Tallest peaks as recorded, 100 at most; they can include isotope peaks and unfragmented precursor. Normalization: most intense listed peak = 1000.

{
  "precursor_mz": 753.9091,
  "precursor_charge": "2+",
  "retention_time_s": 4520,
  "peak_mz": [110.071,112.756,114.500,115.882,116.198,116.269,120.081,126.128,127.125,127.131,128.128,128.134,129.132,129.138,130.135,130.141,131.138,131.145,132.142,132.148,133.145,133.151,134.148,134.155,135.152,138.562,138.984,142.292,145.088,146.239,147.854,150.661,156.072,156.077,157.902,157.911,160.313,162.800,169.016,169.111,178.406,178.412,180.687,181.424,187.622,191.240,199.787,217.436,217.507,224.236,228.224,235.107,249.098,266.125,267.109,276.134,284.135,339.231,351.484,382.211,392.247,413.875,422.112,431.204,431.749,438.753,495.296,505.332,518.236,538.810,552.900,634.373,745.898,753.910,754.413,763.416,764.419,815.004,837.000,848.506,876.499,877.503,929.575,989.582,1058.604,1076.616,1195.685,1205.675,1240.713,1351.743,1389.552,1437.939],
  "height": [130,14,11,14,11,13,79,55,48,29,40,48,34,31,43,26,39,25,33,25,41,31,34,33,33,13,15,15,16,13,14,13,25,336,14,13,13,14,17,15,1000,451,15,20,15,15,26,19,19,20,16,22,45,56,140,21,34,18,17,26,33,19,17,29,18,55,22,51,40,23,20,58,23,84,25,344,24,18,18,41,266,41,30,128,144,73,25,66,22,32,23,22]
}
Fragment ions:
156.077,y(1)+ +H
284.135,y(2)+ +Q
431.204,y(3)+ +F
518.236,y(4)+ +S
392.247,b(1)+ +[+304.2071]-S
505.332,b(2)+ +I
634.373,b(3)+ +E
763.416,b(4)+ +E
876.499,b(5)+ +I
989.582,b(6)+ +L
1076.616,b(7)+ +S
1351.743,b(9)+ +FQ
266.125,y(2)-H2O+
267.109,y(2)-NH3+
1058.604,b(7)-H2O+
1205.675,b(8)-H2O+
848.506,a(5)+
753.910,precursor++
235.107,internal SF
276.134,internal FQ
110.071,immonium H
120.081,immonium F
126.128,reporter ion
127.125,reporter ion
127.131,reporter ion
128.128,reporter ion
128.134,reporter ion
129.132,reporter ion
129.138,reporter ion
130.135,reporter ion
130.141,reporter ion
131.138,reporter ion
131.145,reporter ion
132.142,reporter ion
132.148,reporter ion
133.145,reporter ion
133.151,reporter ion
134.148,reporter ion
134.155,reporter ion
135.152,reporter ion
754.413,precursor++ isotope
764.419,b(4)+ isotope
877.503,b(5)+ isotope
Candidates, best first:
* [+304.2071]-SIEEILSFQH (very high)
Mods: a TMTpro tag on the N-terminus; Elemental formula: C62[13C]7H108N14[15N]2O21; Calculated mass: 1505.8050 Da; Precursor mass error: -0.9 ppm; Share of listed intensity explained: 56%; Backbone bonds with an ion: 9 of 9; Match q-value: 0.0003; Residues whose order the peaks leave open: none

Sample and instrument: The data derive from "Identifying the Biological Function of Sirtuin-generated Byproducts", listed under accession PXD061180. The sample is from Homo sapiens. Experimental condition: strain: HCT116; material: cell lysate; extract: soluble fraction after 48-58 °C heat gradient; multiplexed treatments: water control, O-acetyl-ADP-ribose, ADP-ribose, nicotinamide, NAD, AMP (1 mM each). Protein cleavage by trypsin. Fragmentation was carried out by HCD, with Orbitrap Fusion Lumos as the instrument.